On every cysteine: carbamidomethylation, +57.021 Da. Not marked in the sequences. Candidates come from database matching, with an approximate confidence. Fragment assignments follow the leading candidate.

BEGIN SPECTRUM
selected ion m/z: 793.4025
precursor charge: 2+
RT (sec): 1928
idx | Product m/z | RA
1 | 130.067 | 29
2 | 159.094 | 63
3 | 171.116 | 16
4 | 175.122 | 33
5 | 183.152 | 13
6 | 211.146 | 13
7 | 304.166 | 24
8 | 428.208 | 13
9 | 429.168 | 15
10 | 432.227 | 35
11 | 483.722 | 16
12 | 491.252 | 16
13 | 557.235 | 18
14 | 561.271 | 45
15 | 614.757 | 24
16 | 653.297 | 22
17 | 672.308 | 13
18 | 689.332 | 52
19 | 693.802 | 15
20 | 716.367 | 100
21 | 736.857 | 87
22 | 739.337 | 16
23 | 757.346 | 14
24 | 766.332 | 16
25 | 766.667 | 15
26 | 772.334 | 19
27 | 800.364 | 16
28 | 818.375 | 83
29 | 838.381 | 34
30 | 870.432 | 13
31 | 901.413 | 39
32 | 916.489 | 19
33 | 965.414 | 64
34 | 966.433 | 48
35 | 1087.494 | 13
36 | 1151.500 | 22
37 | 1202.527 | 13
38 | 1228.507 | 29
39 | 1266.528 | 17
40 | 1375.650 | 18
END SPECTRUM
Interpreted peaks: y4 491.25, y6 +PQ 716.37, y8 +SL 916.49, y12 1375.65, y13 2+ +P 736.86, b2 +IP 211.15, b7 757.35, b8 +L 870.43, b7-H2O 739.34, a2 183.15, int. PTDD 429.17
Hits:
  IPTDDQSLPQSQEK: very likely, 90%
Mods: none
Error: +17.2 ppm
Cleavages seen: 6 of 13
Order not fixed by the main ion series: T3-Q6, P9-Q10, S11-K14
Looks chimeric with: IGETHDGGAQM(+15.99)DWM(+15.99)EQEQER (3+, m/z 793.67): b2 171.12, y1 175.12, y2 304.17, y3 432.23, y4 561.27, b6 653.30, y5 689.33, y6 818.38, b9 838.38, y7 965.41, b10 966.43, y8 1151.50, b12 1228.51, y9 1266.53

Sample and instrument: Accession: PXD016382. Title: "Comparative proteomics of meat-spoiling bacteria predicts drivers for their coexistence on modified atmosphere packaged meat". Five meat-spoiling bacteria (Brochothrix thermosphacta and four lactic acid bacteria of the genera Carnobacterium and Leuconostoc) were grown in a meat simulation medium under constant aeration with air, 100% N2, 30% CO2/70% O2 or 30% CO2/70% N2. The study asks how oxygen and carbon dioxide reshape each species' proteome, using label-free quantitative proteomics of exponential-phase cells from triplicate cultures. The sample: material: bacterial cells; medium: meat simulation medium; time: exponential growth phase. Proteolytic enzyme: trypsin. Instrument and fragmentation method: Q Exactive HF-X, HCD.